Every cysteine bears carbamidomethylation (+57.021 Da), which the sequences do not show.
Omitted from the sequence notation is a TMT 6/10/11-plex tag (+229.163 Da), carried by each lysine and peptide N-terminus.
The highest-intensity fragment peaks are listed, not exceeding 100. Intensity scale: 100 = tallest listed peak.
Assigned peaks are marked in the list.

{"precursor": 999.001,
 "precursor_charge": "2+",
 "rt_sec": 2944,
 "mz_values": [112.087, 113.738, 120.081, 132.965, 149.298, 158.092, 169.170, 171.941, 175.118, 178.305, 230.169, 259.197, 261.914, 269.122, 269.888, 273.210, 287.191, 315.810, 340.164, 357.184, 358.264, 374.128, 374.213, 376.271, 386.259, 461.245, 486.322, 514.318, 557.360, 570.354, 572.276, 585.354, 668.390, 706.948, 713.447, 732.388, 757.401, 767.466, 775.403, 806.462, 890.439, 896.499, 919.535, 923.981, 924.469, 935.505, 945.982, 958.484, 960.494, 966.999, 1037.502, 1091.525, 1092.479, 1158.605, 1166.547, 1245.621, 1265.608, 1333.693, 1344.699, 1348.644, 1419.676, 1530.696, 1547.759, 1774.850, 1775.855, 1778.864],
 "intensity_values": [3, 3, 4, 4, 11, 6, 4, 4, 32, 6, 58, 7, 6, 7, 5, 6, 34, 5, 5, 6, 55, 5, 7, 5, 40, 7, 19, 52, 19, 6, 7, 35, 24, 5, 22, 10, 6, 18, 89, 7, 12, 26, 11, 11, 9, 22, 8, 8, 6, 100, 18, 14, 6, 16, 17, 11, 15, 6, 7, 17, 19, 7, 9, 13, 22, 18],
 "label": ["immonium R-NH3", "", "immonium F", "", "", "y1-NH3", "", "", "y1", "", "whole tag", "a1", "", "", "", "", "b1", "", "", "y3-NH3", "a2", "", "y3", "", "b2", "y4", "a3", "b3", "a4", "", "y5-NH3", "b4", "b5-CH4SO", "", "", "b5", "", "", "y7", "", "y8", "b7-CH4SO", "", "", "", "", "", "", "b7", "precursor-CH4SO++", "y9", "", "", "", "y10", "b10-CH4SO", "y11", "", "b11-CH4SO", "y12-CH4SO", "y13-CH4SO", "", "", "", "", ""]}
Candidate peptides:
1. GVQAM(ox)VEFDSVQSAQR (0.99)
PTMs: oxidation on M5; Matched intensity: 70%; Bonds covered: 12 of 15; Measured neutral mass: 1995.987 Da; Order taken from the database: S10-Q12, A14-Q15

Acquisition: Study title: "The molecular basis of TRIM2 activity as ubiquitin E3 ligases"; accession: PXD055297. The study covers Homo sapiens and Mus musculus. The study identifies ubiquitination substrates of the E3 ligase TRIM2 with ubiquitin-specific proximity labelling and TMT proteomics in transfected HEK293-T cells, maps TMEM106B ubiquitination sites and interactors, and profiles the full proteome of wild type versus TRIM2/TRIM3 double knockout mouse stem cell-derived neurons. Recorded for this sample: method: TMT isobaric labelling, high pH reversed-phase fractionation, nanoLC-MS/MS DDA; fraction: fraction 10. The protease used was trypsin. The fragmentation method was HCD.